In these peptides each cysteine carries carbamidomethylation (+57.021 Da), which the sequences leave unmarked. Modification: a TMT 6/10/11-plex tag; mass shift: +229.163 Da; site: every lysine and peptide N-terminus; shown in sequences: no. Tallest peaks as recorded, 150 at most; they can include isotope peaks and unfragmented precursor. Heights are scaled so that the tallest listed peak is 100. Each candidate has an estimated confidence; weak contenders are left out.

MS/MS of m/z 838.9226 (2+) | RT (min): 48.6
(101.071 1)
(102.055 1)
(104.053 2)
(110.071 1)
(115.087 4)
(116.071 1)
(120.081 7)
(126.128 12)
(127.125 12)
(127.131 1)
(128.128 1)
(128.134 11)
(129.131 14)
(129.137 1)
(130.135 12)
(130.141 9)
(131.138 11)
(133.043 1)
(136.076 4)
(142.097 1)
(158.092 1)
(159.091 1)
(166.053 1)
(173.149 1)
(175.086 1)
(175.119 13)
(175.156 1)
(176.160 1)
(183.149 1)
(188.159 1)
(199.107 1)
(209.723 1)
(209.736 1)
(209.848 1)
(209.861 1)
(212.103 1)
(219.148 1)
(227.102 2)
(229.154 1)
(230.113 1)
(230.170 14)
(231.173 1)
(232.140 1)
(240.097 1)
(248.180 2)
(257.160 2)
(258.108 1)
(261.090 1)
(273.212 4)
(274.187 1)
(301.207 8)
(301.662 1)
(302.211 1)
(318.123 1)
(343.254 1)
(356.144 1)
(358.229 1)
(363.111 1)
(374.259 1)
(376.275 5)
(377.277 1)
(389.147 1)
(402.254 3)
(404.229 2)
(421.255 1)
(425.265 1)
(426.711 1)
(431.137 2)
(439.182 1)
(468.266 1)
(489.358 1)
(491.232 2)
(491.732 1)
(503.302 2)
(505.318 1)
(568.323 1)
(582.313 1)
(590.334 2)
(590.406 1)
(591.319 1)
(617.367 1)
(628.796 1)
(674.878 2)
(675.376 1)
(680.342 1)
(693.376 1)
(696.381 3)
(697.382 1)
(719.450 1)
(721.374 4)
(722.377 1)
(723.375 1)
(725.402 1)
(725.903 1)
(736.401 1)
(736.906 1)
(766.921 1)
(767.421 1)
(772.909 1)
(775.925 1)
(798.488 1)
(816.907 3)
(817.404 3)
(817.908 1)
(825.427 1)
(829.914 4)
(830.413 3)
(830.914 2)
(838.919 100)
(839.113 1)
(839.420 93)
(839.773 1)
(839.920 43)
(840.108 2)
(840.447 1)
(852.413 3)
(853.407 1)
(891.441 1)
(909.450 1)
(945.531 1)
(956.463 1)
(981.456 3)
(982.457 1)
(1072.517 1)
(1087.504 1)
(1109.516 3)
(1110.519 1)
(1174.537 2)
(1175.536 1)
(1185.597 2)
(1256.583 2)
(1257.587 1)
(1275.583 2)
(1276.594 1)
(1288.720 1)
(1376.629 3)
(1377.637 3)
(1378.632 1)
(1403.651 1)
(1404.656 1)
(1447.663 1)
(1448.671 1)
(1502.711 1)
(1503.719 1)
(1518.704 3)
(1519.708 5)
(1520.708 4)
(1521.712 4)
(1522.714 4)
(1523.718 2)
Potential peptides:
1) ATTSMMEQFFVR (prob. 99%)
Modifications: only the fixed ones
Precursor error: +2.5 ppm
Explained intensity: 79%
Bond coverage: 11 of 11
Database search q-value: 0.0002
Source protein: Dihydrodipicolinate synthase family protein (DQK91_15275, A0A6P1ZHI1)
Residues: 102-113
Species: Oceanidesulfovibrio marinus
Observed mass: 1675.831 Da
Interpreted peaks:
ion	m/z
y1	175.12
y2	274.19
y3	421.26
y4	568.32
y5	696.38
y6	825.43
y7	956.46
y8	1087.50
y9	1174.54
y10	1275.58
y11	1376.63
b1	301.21
b2	402.25
b3	503.30
b4	590.33
b5	721.37
b6	852.41
b7	981.46
b8	1109.52
b9	1256.58
b10	1403.65
b11	1502.71
y1-NH3	158.09
y2-NH3	257.16
y3-NH3	404.23
a1	273.21
a2	374.26
a5	693.38
p-H2O++	829.91
p++	838.92
internal EQ-CO	230.11
internal EQ-H2O	240.10
internal EQ	258.11
internal ME	261.09
internal MEQ	389.15
Q immonium	101.07
E immonium	102.06
M immonium	104.05
F immonium	120.08
intact tag	230.17
reporter	126.13
reporter	127.13
reporter	127.13
reporter	128.13
reporter	128.13
reporter	129.13
reporter	129.14
reporter	130.14
reporter	130.14
reporter	131.14
intact tag iso1	231.17
b1 iso1	302.21
y5 iso1	697.38
b5 iso1	722.38
b5 iso2	723.38
p-H2O++ iso1	830.41
p-H2O++ iso2	830.91
p++ iso1	839.42
p++ iso2	839.92
b7 iso1	982.46
b8 iso1	1110.52
y9 iso1	1175.54
b9 iso1	1257.59
y10 iso1	1276.59
y11 iso1	1377.64
y11 iso2	1378.63
b10 iso1	1404.66
b11 iso1	1503.72

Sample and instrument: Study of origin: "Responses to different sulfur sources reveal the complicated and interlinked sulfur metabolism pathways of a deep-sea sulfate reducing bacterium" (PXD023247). In terms of species, the sample is from Oceanidesulfovibrio marinus. Sample conditions: run type: fraction series; strain: CS1; material: cells. For digestion, trypsin was used. Instrument: Q Exactive Plus (fragmentation by HCD).